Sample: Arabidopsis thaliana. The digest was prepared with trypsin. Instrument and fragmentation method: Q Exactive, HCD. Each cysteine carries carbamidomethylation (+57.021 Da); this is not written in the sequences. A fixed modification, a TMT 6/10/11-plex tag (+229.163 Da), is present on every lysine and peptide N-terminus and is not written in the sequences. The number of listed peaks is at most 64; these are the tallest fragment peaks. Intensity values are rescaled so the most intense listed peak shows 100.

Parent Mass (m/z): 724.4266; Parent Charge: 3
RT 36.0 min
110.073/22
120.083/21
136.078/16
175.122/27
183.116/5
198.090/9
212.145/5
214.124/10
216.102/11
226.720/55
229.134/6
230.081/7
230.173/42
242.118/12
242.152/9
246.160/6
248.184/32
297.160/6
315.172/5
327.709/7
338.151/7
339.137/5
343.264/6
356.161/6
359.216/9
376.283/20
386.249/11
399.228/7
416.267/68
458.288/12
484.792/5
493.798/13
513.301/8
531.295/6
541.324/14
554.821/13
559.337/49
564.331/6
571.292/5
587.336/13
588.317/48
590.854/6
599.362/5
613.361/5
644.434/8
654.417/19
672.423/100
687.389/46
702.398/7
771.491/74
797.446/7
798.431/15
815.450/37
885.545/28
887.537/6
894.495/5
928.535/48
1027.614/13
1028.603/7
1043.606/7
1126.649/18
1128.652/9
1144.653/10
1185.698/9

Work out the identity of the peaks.
y1 +R = 175.122; y2 +A = 246.160; y4 +GI = 416.267; y5 +D = 531.295; y6 +G = 588.317; y7 +V = 687.389; y8 +Q = 815.450; y9 +L = 928.535; y10 +V = 1027.614; y11 +T = 1128.652; b1 +E = 359.216; b2 +V = 458.288; b3 +T = 559.337; b4 +I = 672.423; b5 +V = 771.491; b6 +N = 885.545; b8 +TG = 1043.606; b9 +T = 1144.653; y2-NH3 = 229.134; y6-NH3 = 571.292; y8-H2O = 797.446; y8-NH3 = 798.431; b3-H2O = 541.324; b4-H2O = 654.417; b9-H2O = 1126.649; a4 = 644.434; internal NT-H2O = 198.090; internal VN = 214.124; internal NT = 216.102; internal GDG = 230.081; internal LQ = 242.152; internal VNT-H2O = 297.160; internal VNT = 315.172; cleaved tag = 230.173; y10 iso1 = 1028.603

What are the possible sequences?
EVTIVNTGTVLQVGDGIAR
Probability: 0.99

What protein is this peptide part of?
ATP synthase subunit alpha, chloroplastic (atpA, P56757), residues 23 to 41.

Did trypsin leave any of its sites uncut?
No missed sites.

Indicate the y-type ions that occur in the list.
y1, y2, y4, y5, y6, y7, y8, y9, y10 and y11.

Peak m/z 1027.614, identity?
You are looking at y10 at m/z 1027.614, which corresponds to the last 10 residues (VLQVGDGIAR), charge 1+.